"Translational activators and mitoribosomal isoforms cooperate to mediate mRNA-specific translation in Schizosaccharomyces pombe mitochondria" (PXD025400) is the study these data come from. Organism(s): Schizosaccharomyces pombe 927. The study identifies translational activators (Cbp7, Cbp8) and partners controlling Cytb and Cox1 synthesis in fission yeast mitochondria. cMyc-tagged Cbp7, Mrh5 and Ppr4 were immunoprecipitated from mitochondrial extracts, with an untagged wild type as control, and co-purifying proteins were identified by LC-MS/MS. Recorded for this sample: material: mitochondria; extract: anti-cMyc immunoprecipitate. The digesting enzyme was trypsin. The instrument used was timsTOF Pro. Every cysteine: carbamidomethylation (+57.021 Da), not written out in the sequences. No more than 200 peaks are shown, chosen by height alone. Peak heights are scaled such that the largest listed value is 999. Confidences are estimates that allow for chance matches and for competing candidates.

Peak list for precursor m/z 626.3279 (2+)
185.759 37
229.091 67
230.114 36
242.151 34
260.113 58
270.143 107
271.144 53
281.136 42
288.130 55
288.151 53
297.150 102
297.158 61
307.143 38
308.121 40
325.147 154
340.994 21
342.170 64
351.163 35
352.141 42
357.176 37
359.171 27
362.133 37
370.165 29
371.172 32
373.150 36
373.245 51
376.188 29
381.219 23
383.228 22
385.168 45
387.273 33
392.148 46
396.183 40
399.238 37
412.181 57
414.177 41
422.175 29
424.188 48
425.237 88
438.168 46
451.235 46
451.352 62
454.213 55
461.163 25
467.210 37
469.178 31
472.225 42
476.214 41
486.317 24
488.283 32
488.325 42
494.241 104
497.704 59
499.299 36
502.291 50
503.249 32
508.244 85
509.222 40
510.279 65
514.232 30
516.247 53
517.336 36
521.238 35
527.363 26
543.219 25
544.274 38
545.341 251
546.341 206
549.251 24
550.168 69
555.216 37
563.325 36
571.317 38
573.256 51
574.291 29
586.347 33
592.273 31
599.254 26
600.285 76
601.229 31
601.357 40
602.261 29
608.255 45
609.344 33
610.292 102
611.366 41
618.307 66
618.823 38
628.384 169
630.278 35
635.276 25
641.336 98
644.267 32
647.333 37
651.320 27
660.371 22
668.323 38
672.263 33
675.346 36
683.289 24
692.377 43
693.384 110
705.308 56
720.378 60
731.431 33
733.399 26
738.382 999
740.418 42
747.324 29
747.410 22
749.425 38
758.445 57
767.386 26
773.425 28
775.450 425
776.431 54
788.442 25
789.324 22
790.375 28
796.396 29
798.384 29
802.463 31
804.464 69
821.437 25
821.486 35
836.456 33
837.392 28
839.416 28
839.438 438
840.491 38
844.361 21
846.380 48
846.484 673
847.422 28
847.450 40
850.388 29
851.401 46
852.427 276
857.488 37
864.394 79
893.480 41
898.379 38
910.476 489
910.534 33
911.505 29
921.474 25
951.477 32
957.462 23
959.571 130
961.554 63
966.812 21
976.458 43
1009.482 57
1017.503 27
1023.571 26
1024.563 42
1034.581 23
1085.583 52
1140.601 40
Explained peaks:
387.273 → y3
488.325 → y4
545.341 → y5
692.377 → y6
839.438 → y7
910.476 → y8
1023.571 → y9
229.091 → b2
342.170 → b3
675.346 → y6-NH3
821.437 → y7-H2O
846.484 → y8-CH4SO
959.571 → y9-CH4SO
325.147 → b3-NH3
396.183 → b4-NH3
747.324 → b7-NH3
First choice: NNIAFM[Oxidation]GTLVR (confident)
Precursor error: -2.3 ppm; Bonds covered: 7 of 10; From protein: Calcium-transporting ATPase 1 (pmr1, O59868); Residues: 193-203